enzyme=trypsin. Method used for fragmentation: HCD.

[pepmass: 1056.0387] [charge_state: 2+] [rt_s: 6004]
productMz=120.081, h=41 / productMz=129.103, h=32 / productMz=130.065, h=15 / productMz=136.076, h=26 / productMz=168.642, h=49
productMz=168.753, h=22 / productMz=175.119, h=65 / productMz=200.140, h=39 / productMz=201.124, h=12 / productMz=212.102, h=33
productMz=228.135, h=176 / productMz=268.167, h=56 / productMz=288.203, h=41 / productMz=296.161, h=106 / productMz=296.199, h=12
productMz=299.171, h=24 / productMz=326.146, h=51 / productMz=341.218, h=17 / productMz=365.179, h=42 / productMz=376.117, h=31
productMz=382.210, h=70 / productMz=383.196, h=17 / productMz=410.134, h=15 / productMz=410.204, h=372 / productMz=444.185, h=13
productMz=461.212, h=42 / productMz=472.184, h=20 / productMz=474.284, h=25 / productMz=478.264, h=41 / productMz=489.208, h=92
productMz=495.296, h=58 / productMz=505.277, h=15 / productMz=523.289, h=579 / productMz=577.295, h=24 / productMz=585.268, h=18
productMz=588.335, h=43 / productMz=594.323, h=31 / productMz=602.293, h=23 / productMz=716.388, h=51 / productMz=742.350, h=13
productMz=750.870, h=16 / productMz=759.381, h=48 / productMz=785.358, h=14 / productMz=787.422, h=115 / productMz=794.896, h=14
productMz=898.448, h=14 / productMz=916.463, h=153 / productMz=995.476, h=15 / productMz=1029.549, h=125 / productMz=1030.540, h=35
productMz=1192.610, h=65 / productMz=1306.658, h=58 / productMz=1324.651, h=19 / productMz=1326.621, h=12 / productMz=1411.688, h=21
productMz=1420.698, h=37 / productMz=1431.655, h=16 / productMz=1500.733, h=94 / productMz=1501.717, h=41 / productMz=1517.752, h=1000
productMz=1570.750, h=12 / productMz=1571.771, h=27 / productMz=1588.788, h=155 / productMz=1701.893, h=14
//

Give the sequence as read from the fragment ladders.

Precursor m/z 1056.0387, charge 2+, neutral mass 2110.063 Da.

y series | from C-terminus | start H2O + H+ (19.018):
y1 175.119: +156.101 = R
y2 288.203: +113.084 = L/I
y3 474.284: +186.081 = W
y5 716.388: +242.104 = perhaps N + Q (order unknown)
y6 787.422: +71.034 = A
y7 916.463: +129.041 = E
y8 1029.549: +113.086 = L/I
y9 1192.610: +163.061 = Y
y10 1306.658: +114.048 = N
y11 1420.698: +114.040 = N
y12 1517.752: +97.054 = P
y13 1588.788: +71.036 = A
Spacing between the final y ion and MH+: 522.28 = unidentified residues

b ions read from the N-terminal end; the starting point is a proton (1.007):
b? 296.161: +295.154 = unidentified residues
b? 410.204: +114.043 = N
b? 523.289: +113.085 = L/I
b? 594.323: +71.034 = A
b? 1324.651: +730.328 = unidentified residues

From these steps alone: [295.154]NLAPNNYLEA[242.104]WLR. Each L may be isoleucine.

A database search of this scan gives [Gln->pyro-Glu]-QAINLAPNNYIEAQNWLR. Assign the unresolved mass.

295.154: [Gln->pyro-Glu]-QAI, 295.153 by calculation
242.104: QN, 242.102 by calculation
Total: 2110.060 Da calculated, 2110.063 Da from the precursor.

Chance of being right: 0.99
Peak assignments:
| m/z | ion |
|---|---|
| 175.119 | y1 |
| 288.203 | y2 |
| 474.284 | y3 |
| 716.388 | y5 |
| 787.422 | y6 |
| 916.463 | y7 |
| 1029.549 | y8 |
| 1192.610 | y9 |
| 1306.658 | y10 |
| 1420.698 | y11 |
| 1517.752 | y12 |
| 759.381 | y12++ |
| 1588.788 | y13 |
| 794.896 | y13++ |
| 296.161 | b3 |
| 410.204 | b4 |
| 523.289 | b5 |
| 594.323 | b6 |
| 1324.651 | b12 |
| 898.448 | y7-H2O |
| 1500.733 | y12-NH3 |
| 750.870 | y12-NH3++ |
| 1571.771 | y13-NH3 |
| 505.277 | b5-H2O |
| 577.295 | b6-NH3 |
| 268.167 | a3 |
| 382.210 | a4 |
| 495.296 | a5 |
| 200.140 | internal IN-CO |
| 212.102 | internal PN |
| 228.135 | internal IN |
| 299.171 | internal AIN |
| 326.146 | internal PNN |
| 341.218 | internal INL |
| 489.208 | internal PNNY |
| 602.293 | internal PNNYI |
| 136.076 | immonium Y |